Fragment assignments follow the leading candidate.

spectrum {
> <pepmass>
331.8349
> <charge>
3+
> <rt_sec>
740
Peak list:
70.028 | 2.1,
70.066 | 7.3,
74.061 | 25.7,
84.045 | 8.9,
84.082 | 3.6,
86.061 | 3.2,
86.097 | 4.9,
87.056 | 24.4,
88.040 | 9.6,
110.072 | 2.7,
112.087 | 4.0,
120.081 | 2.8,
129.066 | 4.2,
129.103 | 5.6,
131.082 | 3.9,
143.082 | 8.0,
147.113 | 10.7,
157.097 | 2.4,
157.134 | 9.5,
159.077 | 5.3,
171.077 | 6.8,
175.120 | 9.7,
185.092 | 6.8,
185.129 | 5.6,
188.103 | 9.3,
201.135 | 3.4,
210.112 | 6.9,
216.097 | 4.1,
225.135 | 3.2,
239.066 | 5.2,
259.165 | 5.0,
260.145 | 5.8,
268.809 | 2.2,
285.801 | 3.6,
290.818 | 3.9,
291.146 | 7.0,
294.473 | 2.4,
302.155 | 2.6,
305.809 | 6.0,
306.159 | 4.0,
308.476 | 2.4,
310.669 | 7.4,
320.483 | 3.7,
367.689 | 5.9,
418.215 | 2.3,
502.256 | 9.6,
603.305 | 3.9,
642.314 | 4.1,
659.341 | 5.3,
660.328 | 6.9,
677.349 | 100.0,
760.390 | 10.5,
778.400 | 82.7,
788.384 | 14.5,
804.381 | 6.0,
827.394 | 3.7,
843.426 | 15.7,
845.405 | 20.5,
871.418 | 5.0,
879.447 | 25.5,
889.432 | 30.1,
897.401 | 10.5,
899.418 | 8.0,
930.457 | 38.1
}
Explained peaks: y6+ 677.349, y7+ 778.400, T immonium 74.061, y8+ 879.447, a1+ 87.056, y7-H2O+ 760.390, y1+ 175.120, y4-NH3+ 502.256, a2+ 188.103, y5++ 310.669, y6-NH3+ 660.328, y4++ 260.145, y6-H2O+ 659.341, internal TG 159.077, b2+ 216.097, y2+ 306.159, R-NH3 immonium 112.087, internal TG-CO 131.082, y5-NH3+ 603.305, y5-NH3++ 302.155
Putative peptide: NTTGTGRMR
Probability: 0.99
PTMs: none
Formula: C37H68N16O14S
Error: +0.7 ppm
Backbone bonds with an ion: 7 of 8
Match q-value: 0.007
Source protein: Large ribosomal subunit protein eL37 (RPL37, P61927)
Position in protein: 57-65
Species: Homo sapiens

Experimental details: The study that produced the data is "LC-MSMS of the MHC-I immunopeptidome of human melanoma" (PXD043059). Sample source (organism): Homo sapiens. Sample conditions: extract: MHC class I immunoprecipitated peptides. The peptides were analyzed without enzymatic digestion. Spectrometer: orbitrap.